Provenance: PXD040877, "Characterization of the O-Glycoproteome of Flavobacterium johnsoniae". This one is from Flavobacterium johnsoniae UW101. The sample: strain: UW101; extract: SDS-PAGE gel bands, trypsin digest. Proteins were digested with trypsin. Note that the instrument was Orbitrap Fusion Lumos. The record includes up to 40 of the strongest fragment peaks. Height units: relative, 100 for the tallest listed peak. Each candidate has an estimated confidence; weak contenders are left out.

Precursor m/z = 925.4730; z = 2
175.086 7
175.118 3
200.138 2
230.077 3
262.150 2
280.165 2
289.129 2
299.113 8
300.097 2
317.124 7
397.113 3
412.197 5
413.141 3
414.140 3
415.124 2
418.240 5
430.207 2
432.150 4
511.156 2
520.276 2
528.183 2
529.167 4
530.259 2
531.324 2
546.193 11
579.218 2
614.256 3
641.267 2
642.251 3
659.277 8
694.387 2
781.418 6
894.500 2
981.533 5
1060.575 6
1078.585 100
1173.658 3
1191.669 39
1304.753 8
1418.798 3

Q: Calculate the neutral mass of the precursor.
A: Applying (m/z − 1.00728) × 2 yields 1848.931 Da.

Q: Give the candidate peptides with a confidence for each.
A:
- DNW(+15.99)NILPSLSYIGVSR | 90%

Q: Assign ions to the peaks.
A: {"175.118": "y1", "230.077": "b2", "262.150": "y2", "289.129": "int(NW(+15.99)-CO)", "317.124": "int(NW(+15.99))", "414.140": "b3-H2O", "415.124": "b3-NH3", "418.240": "y4", "430.207": "int(W(+15.99)NI)", "432.150": "b3", "528.183": "b4-H2O", "529.167": "b4-NH3", "531.324": "y5", "546.193": "b4", "641.267": "b5-H2O", "642.251": "b5-NH3", "659.277": "b5", "694.387": "y6", "781.418": "y7", "894.500": "y8", "981.533": "y9", "1060.575": "y10-H2O", "1078.585": "y10", "1173.658": "y11-H2O", "1191.669": "y11", "1304.753": "y12", "1418.798": "y13"}

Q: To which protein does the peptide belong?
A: OmpA/MotB domain protein (Fjoh_0697, A5FM39), residues 62 to 77.

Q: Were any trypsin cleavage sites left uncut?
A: No missed sites.

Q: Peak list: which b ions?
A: b2, b3, b4 and b5.

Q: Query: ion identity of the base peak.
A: The ion at m/z 1078.585 is y10, corresponding to the last 10 residues (PSLSYIGVSR), charge 1+.